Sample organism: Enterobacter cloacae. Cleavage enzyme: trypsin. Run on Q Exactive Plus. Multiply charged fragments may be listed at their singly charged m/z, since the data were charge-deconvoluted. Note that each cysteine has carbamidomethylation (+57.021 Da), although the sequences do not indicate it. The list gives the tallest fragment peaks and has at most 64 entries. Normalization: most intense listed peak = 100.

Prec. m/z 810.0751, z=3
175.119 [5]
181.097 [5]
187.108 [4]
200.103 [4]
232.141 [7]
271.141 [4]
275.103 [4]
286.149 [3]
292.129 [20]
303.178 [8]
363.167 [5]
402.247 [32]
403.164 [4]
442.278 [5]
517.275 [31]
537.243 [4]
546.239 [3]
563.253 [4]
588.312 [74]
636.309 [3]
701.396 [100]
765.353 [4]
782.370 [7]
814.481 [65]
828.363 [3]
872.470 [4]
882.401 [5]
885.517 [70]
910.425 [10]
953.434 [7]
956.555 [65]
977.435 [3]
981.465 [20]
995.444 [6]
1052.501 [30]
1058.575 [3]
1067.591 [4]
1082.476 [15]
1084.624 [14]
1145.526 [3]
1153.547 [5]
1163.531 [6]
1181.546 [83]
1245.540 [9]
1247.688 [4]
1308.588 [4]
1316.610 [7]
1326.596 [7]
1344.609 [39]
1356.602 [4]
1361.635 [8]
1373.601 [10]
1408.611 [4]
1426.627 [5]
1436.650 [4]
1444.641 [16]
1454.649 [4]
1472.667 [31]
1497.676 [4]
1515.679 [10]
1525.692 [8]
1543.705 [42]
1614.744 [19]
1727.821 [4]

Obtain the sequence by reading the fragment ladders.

Charge 3+ and m/z 810.0751 put the neutral mass of the precursor at 2427.203 Da.

y series, C-terminal end first, starting from the mass of water plus a proton (19.018):
y1 175.119: +156.101 = R
y2 232.141: +57.022 = G
y3 303.178: +71.037 = A
y4 402.247: +99.069 = V
y5 517.275: +115.028 = D
y6 588.312: +71.037 = A
y7 701.396: +113.084 = L/I
y8 814.481: +113.085 = L/I
y9 885.517: +71.036 = A
y10 956.555: +71.038 = A
y12 1247.688: +291.133 = maybe Q + Y; order not shown
The last y ion falls 1180.52 short of MH+, which corresponds to a gap, not read here

b-ion series, N-terminus onward, starting at 1.007 (a proton):
b2 187.108: +186.101 = maybe S + V; order not shown
b ion 546.239: +359.131 = a gap, not read here
b ion 782.370: +236.131 = maybe H + V; order not shown
b ion 910.425: +128.055 = Q
b ion 981.465: +71.040 = A
b ion 1052.501: +71.036 = A
b ion 1181.546: +129.045 = E
b ion 1344.609: +163.063 = Y
b ion 1472.667: +128.058 = Q
b ion 1543.705: +71.038 = A
b ion 1614.744: +71.039 = A
b ion 1727.821: +113.077 = L/I

Partial sequence: <186.101><359.131><236.131>QAAEYQAALLADVAGR. L stands for leucine or isoleucine, which have the same mass.

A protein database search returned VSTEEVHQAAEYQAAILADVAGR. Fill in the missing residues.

186.101 Da is VS, whose residues add up to 186.100.
359.131 Da is TEE, whose residues add up to 359.133.
236.131 Da is VH, whose residues add up to 236.127.
The peptide's calculated mass is 2427.203 Da.

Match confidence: very strong
Peak assignments:
  175.119 y1
  187.108 b2
  200.103 int QA
  232.141 y2
  271.141 int QAA
  286.149 y3-NH3
  292.129 int YQ
  303.178 y3
  363.167 int YQA
  402.247 y4
  517.275 y5
  546.239 b5
  588.312 y6
  701.396 y7
  782.370 b7
  814.481 y8
  885.517 y9
  910.425 b8
  956.555 y10
  981.465 b9
  1052.501 b10
  1067.591 y11-NH3
  1153.547 a11
  1163.531 b11-H2O
  1181.546 b11
  1247.688 y12
  1316.610 a12
  1326.596 b12-H2O
  1344.609 b12
  1454.649 b13-H2O
  1472.667 b13
  1525.692 b14-H2O
  1543.705 b14
  1614.744 b15
  1727.821 b16